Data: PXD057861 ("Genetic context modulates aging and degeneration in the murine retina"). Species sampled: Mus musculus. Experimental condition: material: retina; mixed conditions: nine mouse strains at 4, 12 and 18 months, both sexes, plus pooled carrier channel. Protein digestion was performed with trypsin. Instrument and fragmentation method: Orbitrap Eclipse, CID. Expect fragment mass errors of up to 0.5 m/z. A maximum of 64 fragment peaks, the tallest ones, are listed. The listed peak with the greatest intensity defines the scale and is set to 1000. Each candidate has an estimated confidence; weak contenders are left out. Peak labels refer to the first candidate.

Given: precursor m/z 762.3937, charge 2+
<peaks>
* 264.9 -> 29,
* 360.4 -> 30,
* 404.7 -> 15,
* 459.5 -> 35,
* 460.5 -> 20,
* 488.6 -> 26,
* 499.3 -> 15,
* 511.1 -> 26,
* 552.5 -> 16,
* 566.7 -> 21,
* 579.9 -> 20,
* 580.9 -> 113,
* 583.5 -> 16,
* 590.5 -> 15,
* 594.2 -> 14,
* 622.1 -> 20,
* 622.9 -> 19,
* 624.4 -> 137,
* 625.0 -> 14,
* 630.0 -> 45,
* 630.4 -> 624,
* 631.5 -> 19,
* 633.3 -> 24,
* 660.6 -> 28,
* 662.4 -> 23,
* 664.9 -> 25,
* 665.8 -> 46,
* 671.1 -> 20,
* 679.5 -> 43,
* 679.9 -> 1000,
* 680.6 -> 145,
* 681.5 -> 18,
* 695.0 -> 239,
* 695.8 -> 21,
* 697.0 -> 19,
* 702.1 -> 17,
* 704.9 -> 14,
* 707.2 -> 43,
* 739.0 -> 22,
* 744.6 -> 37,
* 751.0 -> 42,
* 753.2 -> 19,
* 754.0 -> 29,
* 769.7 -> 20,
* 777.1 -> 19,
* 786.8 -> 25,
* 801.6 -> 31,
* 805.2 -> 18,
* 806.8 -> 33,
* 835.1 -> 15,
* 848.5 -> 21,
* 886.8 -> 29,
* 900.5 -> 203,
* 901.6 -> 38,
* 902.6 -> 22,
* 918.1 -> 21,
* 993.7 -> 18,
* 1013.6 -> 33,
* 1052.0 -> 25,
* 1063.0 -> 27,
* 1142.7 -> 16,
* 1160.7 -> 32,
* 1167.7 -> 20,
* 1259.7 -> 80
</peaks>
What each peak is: 624.4 [y5]; 900.5 [b5]; 1160.7 [b7 +PY]; 1259.7 [b8 +V]; 1013.6 [y8-H2O]; 901.6 [b5 M+1]
First choice: [+304.2071]-TSEFMPYVVF
Est. probability: 75%
Precursor neutral mass: 1522.773 Da